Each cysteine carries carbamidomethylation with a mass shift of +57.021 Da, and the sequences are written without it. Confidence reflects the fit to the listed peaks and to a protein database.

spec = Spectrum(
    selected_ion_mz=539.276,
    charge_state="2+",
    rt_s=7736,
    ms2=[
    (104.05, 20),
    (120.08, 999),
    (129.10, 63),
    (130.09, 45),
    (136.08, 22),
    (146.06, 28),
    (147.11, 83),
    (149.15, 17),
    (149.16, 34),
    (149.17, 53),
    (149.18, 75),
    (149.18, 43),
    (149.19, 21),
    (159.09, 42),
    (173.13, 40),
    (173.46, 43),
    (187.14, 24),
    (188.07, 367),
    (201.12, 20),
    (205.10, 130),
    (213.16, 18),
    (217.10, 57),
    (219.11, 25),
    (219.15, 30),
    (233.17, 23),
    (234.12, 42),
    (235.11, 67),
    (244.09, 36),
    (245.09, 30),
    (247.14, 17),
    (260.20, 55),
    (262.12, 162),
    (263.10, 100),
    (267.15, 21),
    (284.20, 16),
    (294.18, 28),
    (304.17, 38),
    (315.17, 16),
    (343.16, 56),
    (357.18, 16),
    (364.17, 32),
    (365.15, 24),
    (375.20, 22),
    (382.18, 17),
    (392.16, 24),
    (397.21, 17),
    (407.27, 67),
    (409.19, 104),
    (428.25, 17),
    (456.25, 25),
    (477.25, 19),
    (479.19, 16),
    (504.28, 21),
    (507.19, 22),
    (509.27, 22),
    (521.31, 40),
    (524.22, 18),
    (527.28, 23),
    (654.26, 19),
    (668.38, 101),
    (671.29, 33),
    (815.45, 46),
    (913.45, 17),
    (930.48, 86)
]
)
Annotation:
147.11 y1
260.20 y2
407.27 y3
521.31 y4
668.38 y5
815.45 y6
930.48 y7
263.10 b2
671.29 b5
129.10 y1-H2O
130.09 y1-NH3
504.28 y4-NH3
913.45 y7-NH3
245.09 b2-H2O
392.16 b3-H2O
654.26 b5-NH3
235.11 a2
382.18 a3
234.12 internal-FN-CO
262.12 internal-FN
375.20 internal-NFL
409.19 internal-FFN
524.22 internal-N[+0.9840]FFN
120.08 Imm-F
Proposed peptides: {"FN[+0.9840]FFNFLK": "98%"}
Mods: deamidation on N2
Formula: C56H72N10O12
Calculated monoisotopic mass: 1076.5331 Da
Cleavages seen: 7 of 7
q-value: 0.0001
Protein match: Biotin synthase (bioB, Q8REU0)
Organism: Fusobacterium nucleatum
Measured neutral mass: 1076.537 Da
Order not shown by the fragments: none

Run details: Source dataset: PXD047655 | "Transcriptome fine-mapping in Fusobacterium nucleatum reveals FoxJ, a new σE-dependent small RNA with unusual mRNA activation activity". This sample is of Fusobacterium nucleatum subsp. nucleatum ATCC 23726 origin. Sample conditions: strain: ATCC 23726; material: cells; genome: NZ_CP028109.1. Proteins were proteolysed with trypsin. Measured on Orbitrap Fusion (HCD).